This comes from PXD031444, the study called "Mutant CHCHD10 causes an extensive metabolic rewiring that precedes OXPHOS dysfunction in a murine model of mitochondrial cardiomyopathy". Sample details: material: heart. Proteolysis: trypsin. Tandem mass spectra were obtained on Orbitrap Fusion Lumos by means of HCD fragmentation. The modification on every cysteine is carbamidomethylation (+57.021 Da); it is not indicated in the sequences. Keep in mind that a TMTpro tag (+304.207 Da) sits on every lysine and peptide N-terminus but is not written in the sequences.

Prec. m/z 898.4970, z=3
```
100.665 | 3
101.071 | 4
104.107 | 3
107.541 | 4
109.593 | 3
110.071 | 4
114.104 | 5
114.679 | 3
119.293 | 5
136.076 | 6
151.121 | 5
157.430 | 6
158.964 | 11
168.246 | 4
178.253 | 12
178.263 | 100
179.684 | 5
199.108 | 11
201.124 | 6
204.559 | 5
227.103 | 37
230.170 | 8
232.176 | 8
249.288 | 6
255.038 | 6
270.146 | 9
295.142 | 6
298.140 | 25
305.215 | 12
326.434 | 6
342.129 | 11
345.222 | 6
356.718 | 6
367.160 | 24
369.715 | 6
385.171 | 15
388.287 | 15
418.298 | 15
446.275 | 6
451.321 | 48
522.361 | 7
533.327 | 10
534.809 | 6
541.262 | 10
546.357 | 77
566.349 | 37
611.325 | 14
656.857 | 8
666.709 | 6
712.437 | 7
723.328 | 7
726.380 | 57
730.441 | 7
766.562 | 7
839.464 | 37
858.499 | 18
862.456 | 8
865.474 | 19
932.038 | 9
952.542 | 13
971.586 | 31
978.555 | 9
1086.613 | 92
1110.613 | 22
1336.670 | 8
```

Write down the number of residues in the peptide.
The peptide is 19 residues long.

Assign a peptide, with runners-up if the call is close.
LQPSQLDPEASISAILCDK, confident, 99%

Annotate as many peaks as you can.
101.07 -> Imm-Q; 199.11 -> int. PE-CO; 201.12 -> int. SI; 227.10 -> int. PE; 298.14 -> int. PEA; 305.22 -> intact tag; 342.13 -> int. DPE; 385.17 -> int. PEAS; 418.30 -> b1; 451.32 -> y1; 541.26 -> int. PSQLD; 546.36 -> b2; 566.35 -> y2; 712.44 -> b4-H2O; 726.38 -> y3; 730.44 -> b4; 839.46 -> y4; 858.50 -> b5; 952.54 -> y5; 971.59 -> b6; 1086.61 -> b7; 1110.61 -> y7

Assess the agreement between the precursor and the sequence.
The theoretical value, m/z 898.4940, yields a relative error of +3.3 ppm.

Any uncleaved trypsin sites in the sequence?
None were missed.

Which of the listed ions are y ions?
y1, y2, y3, y4, y5 and y7.

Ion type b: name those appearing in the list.
b1, b2, b4, b5, b6 and b7.